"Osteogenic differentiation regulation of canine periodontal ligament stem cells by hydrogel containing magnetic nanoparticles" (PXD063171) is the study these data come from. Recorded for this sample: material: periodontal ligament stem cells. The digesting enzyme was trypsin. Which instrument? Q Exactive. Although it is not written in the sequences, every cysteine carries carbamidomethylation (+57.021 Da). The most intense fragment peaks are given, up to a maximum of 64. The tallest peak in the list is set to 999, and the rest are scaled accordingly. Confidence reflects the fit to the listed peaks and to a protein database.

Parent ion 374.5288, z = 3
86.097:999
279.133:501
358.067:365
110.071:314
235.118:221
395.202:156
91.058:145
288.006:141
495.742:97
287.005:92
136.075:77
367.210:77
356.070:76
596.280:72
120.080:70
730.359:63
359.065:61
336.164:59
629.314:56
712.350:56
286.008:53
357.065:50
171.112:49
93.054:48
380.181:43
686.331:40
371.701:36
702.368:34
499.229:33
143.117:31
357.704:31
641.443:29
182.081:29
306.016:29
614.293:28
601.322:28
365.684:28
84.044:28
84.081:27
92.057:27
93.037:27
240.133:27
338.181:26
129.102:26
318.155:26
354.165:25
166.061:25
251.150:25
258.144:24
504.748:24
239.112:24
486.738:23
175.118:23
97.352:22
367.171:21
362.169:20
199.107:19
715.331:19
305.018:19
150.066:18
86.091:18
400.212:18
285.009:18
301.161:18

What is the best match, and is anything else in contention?
LGSLHPHTPY
Certainty: 99%

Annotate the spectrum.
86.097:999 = L/I immonium
279.133:501 = y2
358.067:365 = unknown
110.071:314 = H immonium
235.118:221 = int HP
395.202:156 = int GSLH
91.058:145 = unknown
288.006:141 = unknown
495.742:97 = y9-H2O 2+
287.005:92 = unknown
136.075:77 = Y immonium
367.210:77 = unknown
356.070:76 = unknown
596.280:72 = y5-H2O
120.080:70 = unknown
730.359:63 = unknown
359.065:61 = unknown
336.164:59 = int PHT
629.314:56 = unknown
712.350:56 = unknown
286.008:53 = unknown
357.065:50 = unknown
171.112:49 = b2
93.054:48 = unknown
380.181:43 = y3
686.331:40 = unknown
371.701:36 = b7 2+
702.368:34 = unknown
499.229:33 = y4-H2O
143.117:31 = a2
357.704:31 = unknown
641.443:29 = unknown
182.081:29 = y1
306.016:29 = unknown
614.293:28 = y5
601.322:28 = unknown
365.684:28 = unknown
84.044:28 = unknown
84.081:27 = unknown
92.057:27 = unknown
93.037:27 = unknown
240.133:27 = b3-H2O
338.181:26 = int SLH
129.102:26 = unknown
318.155:26 = int PHT-H2O
354.165:25 = unknown
166.061:25 = unknown
251.150:25 = int LH
258.144:24 = b3
504.748:24 = y9 2+
239.112:24 = int HT
486.738:23 = unknown
175.118:23 = unknown
97.352:22 = unknown
367.171:21 = y6-H2O 2+
362.169:20 = y3-H2O
199.107:19 = int TP
715.331:19 = unknown
305.018:19 = unknown
150.066:18 = unknown
86.091:18 = unknown
400.212:18 = unknown
285.009:18 = unknown
301.161:18 = unknown

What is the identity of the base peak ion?
The peak at m/z 86.097 is the ion L/I immonium, which here means the immonium ion of leucine or isoleucine.

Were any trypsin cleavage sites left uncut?
Missed sites: 0.